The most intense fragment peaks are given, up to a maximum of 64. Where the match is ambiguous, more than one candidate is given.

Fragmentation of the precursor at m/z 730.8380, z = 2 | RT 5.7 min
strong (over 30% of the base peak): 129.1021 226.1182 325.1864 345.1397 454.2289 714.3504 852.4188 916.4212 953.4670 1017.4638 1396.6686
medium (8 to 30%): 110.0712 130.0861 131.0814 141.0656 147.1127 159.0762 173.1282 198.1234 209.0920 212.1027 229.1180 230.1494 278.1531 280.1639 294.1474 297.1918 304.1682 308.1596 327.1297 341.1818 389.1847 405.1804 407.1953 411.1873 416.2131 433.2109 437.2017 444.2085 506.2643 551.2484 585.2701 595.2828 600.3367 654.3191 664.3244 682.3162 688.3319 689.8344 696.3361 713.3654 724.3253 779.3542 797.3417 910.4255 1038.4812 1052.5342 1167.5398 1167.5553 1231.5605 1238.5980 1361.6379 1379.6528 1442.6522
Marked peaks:
147.1127	y(1)
294.1474	y(2)
551.2484	y(4)
779.3542	y(6)
916.4212	y(7)
1017.4638	y(8)
1231.5605	y(10)
159.0762	b(2)
345.1397	b(4)
444.2085	b(5)
682.3162	b(7)
797.3417	b(8)
910.4255	b(9)
1038.4812	b(10)
129.1021	y(1)-H2O
130.0861	y(1)-NH3
230.1494	y(2)-CH4SO
405.1804	y(3)-H2O
600.3367	y(5)-CH4SO
852.4188	y(7)-CH4SO
953.4670	y(8)-CH4SO
1052.5342	y(9)-CH4SO
1167.5553	y(10)-CH4SO
1238.5980	y(11)-CH4SO
141.0656	b(2)-H2O
212.1027	b(3)-H2O
327.1297	b(4)-H2O
131.0814	a(2)
416.2131	a(5)
654.3191	a(7)
110.0712	H immonium
Peptide call: GTADVTHDLQEM(ox)K
Assignment confidence: firm, 99%
Modified residues: oxidation on M12
Chemical formula: C59H97N17O24S
Share of listed intensity explained: 45%
Backbone bonds with an ion: 11 of 12
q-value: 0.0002

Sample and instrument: Digestion enzyme: trypsin. The instrument in this experiment was Orbitrap Fusion Lumos.